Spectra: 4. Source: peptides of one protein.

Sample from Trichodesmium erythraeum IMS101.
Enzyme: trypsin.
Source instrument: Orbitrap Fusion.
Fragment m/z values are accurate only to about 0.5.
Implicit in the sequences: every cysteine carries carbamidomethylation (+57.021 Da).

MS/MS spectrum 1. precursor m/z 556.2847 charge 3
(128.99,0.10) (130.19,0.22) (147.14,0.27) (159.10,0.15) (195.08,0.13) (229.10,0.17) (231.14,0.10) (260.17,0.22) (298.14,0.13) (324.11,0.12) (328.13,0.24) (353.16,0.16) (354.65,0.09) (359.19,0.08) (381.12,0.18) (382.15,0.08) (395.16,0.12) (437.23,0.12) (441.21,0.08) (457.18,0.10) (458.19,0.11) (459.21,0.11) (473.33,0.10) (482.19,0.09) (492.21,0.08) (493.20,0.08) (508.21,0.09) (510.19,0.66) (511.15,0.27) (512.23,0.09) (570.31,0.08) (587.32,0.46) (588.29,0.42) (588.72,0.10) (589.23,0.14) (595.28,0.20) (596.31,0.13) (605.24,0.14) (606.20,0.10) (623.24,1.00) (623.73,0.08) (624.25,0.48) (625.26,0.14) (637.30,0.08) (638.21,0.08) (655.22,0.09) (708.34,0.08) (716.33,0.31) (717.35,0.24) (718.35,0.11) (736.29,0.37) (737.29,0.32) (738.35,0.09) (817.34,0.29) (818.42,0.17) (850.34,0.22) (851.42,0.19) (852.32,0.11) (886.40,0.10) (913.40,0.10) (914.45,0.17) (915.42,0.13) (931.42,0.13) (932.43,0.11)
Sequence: DAGHELLNTENNVIK (prob. 99%)
Fragment ions: 147.14 y1, 260.17 y2, 359.19 y3, 473.33 y4, 587.32 y5, 716.33 y6, 817.34 y7, 931.42 y8, 381.12 b4, 510.19 b5, 623.24 b6, 736.29 b7, 850.34 b8, 655.22 b12(2+), 914.45 y8-NH3, 605.24 b6-H2O, 159.10 a2, 353.16 a4, 482.19 a5, 595.28 a6, 570.31 y5-NH3 or y10-H2O(2+), 511.15 b5 13C, 818.42 y7 13C, 915.42 y8-NH3 13C

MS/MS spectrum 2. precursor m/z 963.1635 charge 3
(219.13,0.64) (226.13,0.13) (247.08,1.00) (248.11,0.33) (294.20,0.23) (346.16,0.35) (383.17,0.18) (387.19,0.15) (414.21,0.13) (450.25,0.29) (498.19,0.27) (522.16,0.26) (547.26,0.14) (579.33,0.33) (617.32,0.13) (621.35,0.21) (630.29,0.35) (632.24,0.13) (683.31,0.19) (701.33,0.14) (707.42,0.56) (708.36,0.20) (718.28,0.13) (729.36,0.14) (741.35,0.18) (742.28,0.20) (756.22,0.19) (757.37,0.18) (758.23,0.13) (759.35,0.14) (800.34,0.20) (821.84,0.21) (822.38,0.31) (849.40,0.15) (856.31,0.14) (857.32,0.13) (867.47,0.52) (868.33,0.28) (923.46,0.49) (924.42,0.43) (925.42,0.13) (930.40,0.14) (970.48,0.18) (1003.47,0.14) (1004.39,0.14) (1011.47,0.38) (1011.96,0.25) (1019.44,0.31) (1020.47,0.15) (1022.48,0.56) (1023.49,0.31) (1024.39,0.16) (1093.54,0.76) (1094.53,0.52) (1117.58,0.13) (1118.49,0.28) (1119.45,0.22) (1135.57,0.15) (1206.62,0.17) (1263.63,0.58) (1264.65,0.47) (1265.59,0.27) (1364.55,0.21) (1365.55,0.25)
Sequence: VFVYDKDPGLDDFLGIAVTDKEGVFK (prob. 99%)
Fragment ions: 294.20 y2, 450.25 y4, 579.33 y5, 707.42 y6, 822.38 y7, 923.46 y8, 1022.48 y9, 1093.54 y10, 1206.62 y11, 1263.63 y12, 1011.47 y19(2+), 930.40 y25(3+), 247.08 b2, 346.16 b3, 867.47 b7, 1364.55 b12, 683.31 b12(2+), 756.22 b13(2+), 849.40 b7-H2O, 1003.47 b9-H2O, 1004.39 b9-NH3, 1117.58 b10-NH3, 219.13 a2, 547.26 y10(2+) or y15(3+), 708.36 y6 13C, 868.33 b7 13C, 1023.49 y9 13C, 1094.53 y10 13C, 1264.65 y12 13C

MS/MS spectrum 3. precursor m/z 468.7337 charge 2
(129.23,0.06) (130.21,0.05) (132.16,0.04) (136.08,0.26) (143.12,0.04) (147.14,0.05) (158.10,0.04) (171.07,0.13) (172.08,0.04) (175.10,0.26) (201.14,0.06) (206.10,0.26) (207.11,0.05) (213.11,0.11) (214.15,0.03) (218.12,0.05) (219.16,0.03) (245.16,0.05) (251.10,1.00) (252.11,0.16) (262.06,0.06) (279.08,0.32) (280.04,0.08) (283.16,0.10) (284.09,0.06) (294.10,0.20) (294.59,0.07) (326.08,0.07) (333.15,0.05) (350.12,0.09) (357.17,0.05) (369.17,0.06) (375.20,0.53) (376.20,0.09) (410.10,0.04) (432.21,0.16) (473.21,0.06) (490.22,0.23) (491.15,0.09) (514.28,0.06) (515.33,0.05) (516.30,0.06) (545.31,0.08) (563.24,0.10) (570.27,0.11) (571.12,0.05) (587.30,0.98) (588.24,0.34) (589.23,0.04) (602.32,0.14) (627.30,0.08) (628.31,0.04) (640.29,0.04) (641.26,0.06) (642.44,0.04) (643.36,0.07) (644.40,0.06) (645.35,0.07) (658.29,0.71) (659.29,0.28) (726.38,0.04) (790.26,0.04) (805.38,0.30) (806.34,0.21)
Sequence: MFAPDISR (prob. 99%)
Fragment ions: 175.10 y1, 375.20 y3, 490.22 y4, 587.30 y5, 294.10 y5(2+), 658.29 y6, 805.38 y7, 279.08 b2, 350.12 b3, 158.10 y1-NH3, 245.16 y2-NH3, 357.17 y3-H2O, 473.21 y4-NH3, 570.27 y5-NH3, 640.29 y6-H2O, 641.26 y6-NH3, 251.10 a2, 376.20 y3 13C, 491.15 y4 13C, 571.12 y5-NH3 13C, 588.24 y5 13C, 659.29 y6 13C

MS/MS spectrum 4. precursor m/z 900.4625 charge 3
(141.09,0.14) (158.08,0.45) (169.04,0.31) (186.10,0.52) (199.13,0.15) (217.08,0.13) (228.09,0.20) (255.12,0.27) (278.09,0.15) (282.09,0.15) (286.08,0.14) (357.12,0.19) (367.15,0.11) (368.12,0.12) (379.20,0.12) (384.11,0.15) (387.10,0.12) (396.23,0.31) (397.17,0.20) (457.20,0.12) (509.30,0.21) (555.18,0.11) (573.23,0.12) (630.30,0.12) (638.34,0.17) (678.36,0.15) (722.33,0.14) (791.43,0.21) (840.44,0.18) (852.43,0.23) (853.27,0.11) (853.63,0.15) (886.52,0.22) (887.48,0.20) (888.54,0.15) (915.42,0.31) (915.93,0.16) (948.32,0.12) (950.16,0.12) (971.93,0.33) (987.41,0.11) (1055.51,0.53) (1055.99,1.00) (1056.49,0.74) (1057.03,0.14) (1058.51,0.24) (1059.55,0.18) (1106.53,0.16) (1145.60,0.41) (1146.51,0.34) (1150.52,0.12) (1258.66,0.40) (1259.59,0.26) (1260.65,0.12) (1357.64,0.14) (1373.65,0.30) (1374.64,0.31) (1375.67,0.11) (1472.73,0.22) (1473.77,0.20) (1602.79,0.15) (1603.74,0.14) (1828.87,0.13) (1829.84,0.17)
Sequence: NASESTPAINLEVDLSGDLLREEVK (prob. 99%)
Fragment ions: 387.10 y6(2+), 886.52 y7, 1058.51 y9, 1145.60 y10, 1258.66 y11, 630.30 y11(2+), 1373.65 y12, 1472.73 y13, 1828.87 y16, 915.42 y16(2+), 971.93 y17(2+), 1055.99 y19(2+), 1106.53 y20(2+), 186.10 b2, 228.09 y2-H2O, 357.12 y3-H2O, 678.36 y12-H2O(2+), 169.04 b2-NH3, 255.12 b3-H2O, 384.11 b4-H2O, 158.08 a2, 573.23 b6-NH3 or y10(2+), 1059.55 y9 13C, 1146.51 y10 13C, 1259.59 y11 13C, 1374.64 y12 13C, 1473.77 y13 13C, 1829.84 y16 13C

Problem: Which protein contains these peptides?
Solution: Uncharacterized protein (Tery_4957, Q10V53).

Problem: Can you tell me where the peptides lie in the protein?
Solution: VFVYDKDPGLDDFLGIAVTDKEGVFK (35-60), DAGHELLNTENNVIK (86-100), NASESTPAINLEVDLSGDLLREEVK (101-125), MFAPDISR (193-200).

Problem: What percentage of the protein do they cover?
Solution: Residues covered: 74; residues in the protein: 452; coverage: 16%.